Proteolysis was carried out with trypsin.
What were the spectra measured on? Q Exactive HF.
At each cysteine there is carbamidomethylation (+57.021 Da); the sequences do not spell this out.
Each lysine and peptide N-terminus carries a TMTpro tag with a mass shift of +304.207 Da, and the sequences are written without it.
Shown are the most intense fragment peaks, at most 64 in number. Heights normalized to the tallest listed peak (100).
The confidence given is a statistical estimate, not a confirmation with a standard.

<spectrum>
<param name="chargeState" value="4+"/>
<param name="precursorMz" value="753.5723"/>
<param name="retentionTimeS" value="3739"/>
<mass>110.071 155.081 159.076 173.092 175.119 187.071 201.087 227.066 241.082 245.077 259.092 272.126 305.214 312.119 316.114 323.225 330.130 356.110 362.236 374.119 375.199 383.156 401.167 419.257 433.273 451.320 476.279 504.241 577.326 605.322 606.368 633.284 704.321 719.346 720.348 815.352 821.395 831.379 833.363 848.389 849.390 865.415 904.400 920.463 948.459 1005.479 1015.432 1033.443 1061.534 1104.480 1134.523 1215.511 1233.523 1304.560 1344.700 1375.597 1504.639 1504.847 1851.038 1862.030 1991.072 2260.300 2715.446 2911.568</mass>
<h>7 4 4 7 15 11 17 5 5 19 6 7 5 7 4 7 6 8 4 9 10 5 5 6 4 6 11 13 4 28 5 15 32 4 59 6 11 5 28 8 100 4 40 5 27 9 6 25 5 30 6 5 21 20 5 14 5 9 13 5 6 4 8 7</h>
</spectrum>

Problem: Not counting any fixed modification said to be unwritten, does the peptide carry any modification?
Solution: No, none to report.

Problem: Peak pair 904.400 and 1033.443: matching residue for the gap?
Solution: The residue mass of glutamate (E) is 129.043, which matches the gap of 129.043.

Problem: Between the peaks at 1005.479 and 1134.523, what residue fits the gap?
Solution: The gap amounts to 129.044; the matching residue is glutamate (E) at residue mass 129.043.

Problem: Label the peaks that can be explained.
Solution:
849.390: b6+
720.348: b5+
904.400: y8+
704.321: y6+
1104.480: y10+
833.363: y7+
605.322: b4+
948.459: b7+
1033.443: y9+
1233.523: y11+
1304.560: y12+
245.077: internal-ED
201.087: internal-EA
633.284: y5+
175.119: y1+
1375.597: y13+
504.241: y4+
821.395: a6+
187.071: internal-GE
476.279: b3+
375.199: y3+
1005.479: b8+
374.119: internal-EDE
356.110: internal-EDE-H2O
173.092: internal-EA-CO
312.119: internal-EEA-H2O
272.126: internal-EAA
259.092: internal-EE
1134.523: b9+
330.130: internal-EEA
419.257: b2+
815.352: y7-H2O+
1015.432: y9-H2O+
1504.639: y14+
241.082: internal-EE-H2O
831.379: b6-H2O+
401.167: internal-DEVG
1215.511: y11-H2O+
227.066: internal-ED-H2O
305.214: intact tag
920.463: a7+
159.076: internal-GE-CO
362.236: b1+
316.114: internal-GEE
577.326: a4+

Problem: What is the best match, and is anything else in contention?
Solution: GGGEDEVGEEDEEAAEAEAEAEEAER
Estimated probability: 99%
Runners-up: none

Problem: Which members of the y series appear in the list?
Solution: y1, y3, y4, y5, y6, y7, y8, y9, y10, y11, y12, y13 and y14.